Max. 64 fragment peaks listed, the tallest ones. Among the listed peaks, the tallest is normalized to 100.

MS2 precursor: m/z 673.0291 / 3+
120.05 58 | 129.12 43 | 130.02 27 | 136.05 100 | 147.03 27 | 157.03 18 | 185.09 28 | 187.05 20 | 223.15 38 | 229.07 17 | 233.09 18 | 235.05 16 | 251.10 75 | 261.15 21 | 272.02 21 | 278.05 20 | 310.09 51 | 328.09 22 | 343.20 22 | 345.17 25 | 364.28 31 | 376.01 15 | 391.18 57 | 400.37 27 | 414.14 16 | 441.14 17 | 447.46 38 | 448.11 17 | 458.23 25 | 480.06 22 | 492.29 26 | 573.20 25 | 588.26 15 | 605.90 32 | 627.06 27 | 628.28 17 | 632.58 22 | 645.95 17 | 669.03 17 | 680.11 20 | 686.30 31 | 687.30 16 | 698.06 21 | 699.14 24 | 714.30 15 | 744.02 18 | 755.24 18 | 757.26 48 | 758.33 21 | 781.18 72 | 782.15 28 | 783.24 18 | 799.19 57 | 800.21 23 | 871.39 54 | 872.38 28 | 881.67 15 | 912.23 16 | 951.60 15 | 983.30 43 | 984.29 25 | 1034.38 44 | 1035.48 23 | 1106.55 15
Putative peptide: HNEVFATLAYNAIDLVVK, probability 0.99
Mods: none
Chemical formula: C93H145N23O27
Explained intensity: 50%
Bonds covered: 13 of 17
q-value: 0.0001
Observed mass: 2016.065 Da
Residues whose order the peaks leave open: H1-V4
What each peak is: {"y1": 147.03, "y3": 345.17, "y4": 458.23, "y5": 573.20, "y6": 686.30, "y7": 757.26, "y8": 871.39, "y9": 1034.38, "b4": 480.06, "b5": 627.06, "b6": 698.06, "b7": 799.19, "b8": 912.23, "b9": 983.30, "b9^2": 492.29, "y3-NH3": 328.09, "y4-NH3": 441.14, "b6-H2O": 680.11, "b7-H2O": 781.18, "imm(F)": 120.05, "imm(Y)": 136.05, "y6 13C": 687.30, "y7 13C": 758.33, "b7 13C": 800.21, "y8 13C": 872.38, "b9 13C": 984.29, "y9 13C": 1035.48}

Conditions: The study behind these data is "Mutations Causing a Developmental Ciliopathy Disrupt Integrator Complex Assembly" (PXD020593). Species listed for the study: Drosophila melanogaster and Homo sapiens. Sample details: strain: S2. enzyme=trypsin. Data acquired on Orbitrap Fusion. Fragments were measured at unit resolution, so match them within 0.5 m/z.